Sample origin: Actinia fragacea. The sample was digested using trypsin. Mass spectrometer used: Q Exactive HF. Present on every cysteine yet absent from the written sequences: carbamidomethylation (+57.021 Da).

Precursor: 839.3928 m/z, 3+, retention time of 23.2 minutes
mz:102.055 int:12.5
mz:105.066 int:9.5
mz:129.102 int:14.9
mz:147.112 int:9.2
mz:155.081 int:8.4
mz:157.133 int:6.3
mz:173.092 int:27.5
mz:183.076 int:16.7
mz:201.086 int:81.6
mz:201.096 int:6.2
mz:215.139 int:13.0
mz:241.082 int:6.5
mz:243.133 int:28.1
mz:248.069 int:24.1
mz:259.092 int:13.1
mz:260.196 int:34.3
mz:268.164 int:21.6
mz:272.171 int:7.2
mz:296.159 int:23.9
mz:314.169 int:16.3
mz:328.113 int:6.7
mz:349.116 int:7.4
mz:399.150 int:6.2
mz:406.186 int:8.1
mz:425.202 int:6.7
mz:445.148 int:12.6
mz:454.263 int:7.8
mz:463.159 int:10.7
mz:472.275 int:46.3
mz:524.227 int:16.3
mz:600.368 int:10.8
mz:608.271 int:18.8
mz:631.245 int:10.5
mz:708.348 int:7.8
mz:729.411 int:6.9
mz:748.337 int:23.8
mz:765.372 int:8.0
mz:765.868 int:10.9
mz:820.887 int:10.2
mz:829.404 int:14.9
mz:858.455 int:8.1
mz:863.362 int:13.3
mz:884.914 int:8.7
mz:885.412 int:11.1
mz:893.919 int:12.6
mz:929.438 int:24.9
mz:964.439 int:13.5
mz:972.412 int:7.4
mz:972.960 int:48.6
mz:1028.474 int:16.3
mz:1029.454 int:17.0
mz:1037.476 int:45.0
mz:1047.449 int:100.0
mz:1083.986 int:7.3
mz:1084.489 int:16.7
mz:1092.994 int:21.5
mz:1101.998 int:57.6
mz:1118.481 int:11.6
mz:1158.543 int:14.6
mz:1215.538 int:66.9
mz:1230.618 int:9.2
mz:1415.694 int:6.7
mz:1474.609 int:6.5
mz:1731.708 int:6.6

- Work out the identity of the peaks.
  102.06	a1
129.10	y1-H2O
147.11	y1
173.09	a2
183.08	b2-H2O
201.09	b2
215.14	int. IE-CO
241.08	int. EE-H2O
243.13	int. IE
259.09	int. EE
260.20	y2
296.16	b3-H2O
314.17	b3
425.20	b4-H2O
454.26	y4-H2O
472.28	y4
600.37	y5
708.35	y12++
729.41	y6
765.37	y13++
765.87	y13++ 13C
820.89	y14-NH3++
829.40	y14++
858.46	y7
884.91	y15-H2O++
885.41	y15-NH3++
893.92	y15++
929.44	y16++
964.44	y17-NH3++
972.96	y17++
1028.47	y18-H2O++
1037.48	y18++
1092.99	y19-H2O++
1102.00	y19++
1158.54	y20++
1230.62	y10
1415.69	y12

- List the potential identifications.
  EAIEESAEQNGQKEDEEKPDLK
Estimated probability: 0.99

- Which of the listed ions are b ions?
  b2 and b3.

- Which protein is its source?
  HIV Tat-specific factor 1-like (LOC116301984, A0A6P8IJX9, Actinia tenebrosa), residues 152 to 173.

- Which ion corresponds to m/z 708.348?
  The ion y12++ gives the peak at m/z 708.348; it corresponds to the last 12 residues (GQKEDEEKPDLK), charge 2+.

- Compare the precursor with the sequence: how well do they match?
  The m/z calculates to 839.3927, so the error is +0.2 ppm.